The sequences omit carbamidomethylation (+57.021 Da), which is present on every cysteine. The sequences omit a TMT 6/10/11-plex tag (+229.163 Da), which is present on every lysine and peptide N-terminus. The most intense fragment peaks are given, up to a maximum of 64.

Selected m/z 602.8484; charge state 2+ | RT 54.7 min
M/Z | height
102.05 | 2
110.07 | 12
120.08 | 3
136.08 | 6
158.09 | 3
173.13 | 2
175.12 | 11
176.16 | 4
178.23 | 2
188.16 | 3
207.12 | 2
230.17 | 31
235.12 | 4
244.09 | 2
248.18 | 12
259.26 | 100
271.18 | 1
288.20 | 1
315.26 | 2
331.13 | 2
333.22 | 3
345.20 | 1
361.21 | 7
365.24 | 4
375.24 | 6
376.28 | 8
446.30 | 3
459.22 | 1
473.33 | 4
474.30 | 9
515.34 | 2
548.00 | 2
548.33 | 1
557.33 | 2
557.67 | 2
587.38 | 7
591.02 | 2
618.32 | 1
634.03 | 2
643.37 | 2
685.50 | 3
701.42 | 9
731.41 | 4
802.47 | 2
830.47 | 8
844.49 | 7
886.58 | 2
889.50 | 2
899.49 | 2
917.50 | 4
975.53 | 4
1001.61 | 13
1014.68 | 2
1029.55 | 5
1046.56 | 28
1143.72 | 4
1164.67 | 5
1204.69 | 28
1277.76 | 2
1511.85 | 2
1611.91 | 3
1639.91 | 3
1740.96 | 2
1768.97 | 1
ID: MILNESLR (prob. 99%)
Modified residues: only the fixed ones; Formula: C49[13C]4H94N13[15N]O15S; Theoretical neutral mass: 1203.6848 Da; Intensity explained: 37%; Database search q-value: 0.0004; Protein match: Bifunctional cytochrome P450/NADPH--P450 reductase 1 (cypD, O08394); Species: Bacillus subtilis; Measured neutral mass: 1203.682 Da
Peak annotations:
230.17	whole tag
1204.69	parent
175.12	y1
474.30	b2
701.42	b4
830.47	b5
361.21	b1
844.49	y7
587.38	b3
375.24	y3
917.50	b6
731.41	y6
333.22	a1
158.09	y1-NH3
446.30	a2
899.49	b6-H2O
802.47	a5
889.50	a6
331.13	int. NES
102.05	imm E
618.32	y5
271.18	y2-NH3
288.20	y2

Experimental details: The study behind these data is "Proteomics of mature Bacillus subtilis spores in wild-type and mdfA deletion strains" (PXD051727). This one is from Bacillus subtilis PY79. Sample details: strain: PY79; material: mature spores; extract: high pH reversed-phase peptide fraction; fraction: 5. The peptides result from digestion with trypsin. Instrument for these spectra: Orbitrap Fusion.